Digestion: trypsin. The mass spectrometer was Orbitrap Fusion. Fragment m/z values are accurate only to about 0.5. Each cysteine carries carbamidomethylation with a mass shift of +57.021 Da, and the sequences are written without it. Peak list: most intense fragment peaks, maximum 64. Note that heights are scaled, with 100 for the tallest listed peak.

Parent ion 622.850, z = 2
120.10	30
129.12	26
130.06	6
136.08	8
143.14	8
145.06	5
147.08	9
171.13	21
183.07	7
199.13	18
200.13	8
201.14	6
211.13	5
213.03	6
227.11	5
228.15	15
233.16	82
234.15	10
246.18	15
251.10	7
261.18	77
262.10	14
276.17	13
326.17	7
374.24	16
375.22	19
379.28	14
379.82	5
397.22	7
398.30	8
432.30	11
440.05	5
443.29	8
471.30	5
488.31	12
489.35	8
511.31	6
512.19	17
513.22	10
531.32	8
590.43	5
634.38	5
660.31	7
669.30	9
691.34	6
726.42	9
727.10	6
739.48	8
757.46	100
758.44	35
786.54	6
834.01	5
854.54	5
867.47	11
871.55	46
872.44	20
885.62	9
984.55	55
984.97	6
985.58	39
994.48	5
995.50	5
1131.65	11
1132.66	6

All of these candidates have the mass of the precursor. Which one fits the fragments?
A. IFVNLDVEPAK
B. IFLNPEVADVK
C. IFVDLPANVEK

Which one? B, IFLNPEVADVK. Number of matched b and y ions: 6 for A, 13 for B and 9 for C.

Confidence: 99%
Annotation:
120.10: Imm-F
129.12: y1-H2O
147.08: y1
228.15: y2-H2O
233.16: a2
246.18: y2
261.18: b2
374.24: b3
379.28: y7++
432.30: y4
471.30: b4-NH3
488.31: b4
531.32: y5
660.31: y6
739.48: y7-H2O
757.46: y7
758.44: y7 isotope
854.54: y8-NH3
867.47: b8-NH3
871.55: y8
872.44: y8 isotope
984.55: y9
1131.65: y10
1132.66: y10 isotope